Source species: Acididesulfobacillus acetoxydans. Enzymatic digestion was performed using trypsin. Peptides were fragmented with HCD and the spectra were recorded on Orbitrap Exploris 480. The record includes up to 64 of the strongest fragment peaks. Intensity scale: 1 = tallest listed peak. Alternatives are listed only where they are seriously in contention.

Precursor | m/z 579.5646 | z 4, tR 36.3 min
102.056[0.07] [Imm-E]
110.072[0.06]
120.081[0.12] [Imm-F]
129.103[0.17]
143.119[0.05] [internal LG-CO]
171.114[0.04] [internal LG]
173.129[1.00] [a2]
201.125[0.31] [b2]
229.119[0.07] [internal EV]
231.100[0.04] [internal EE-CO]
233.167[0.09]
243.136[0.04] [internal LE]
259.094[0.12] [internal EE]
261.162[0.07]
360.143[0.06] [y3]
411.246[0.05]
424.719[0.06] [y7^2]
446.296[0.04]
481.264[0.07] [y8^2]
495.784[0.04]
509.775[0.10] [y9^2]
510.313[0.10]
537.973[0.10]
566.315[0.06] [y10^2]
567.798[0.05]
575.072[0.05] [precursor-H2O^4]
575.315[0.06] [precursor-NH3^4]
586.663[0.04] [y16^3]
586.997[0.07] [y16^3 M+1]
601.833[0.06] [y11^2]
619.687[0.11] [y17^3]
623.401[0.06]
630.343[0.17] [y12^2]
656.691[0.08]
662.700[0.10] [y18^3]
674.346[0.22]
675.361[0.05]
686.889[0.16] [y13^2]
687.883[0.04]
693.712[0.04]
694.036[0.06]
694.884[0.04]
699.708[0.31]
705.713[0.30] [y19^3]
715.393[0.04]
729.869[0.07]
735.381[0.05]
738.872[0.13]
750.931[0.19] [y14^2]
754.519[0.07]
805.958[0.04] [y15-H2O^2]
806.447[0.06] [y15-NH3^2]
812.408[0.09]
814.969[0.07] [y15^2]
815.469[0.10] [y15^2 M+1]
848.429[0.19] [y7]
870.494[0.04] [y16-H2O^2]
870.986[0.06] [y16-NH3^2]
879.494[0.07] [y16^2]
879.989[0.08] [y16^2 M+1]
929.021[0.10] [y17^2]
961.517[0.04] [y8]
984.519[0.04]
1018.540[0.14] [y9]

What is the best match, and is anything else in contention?
SLEEVEQKLGALGLGFRKPED (99%)

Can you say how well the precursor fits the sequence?
theoretical_mz=579.5615; error=+5.4 ppm.

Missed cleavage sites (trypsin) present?
Yes, 2; the enzyme did not cut after K8 and R17.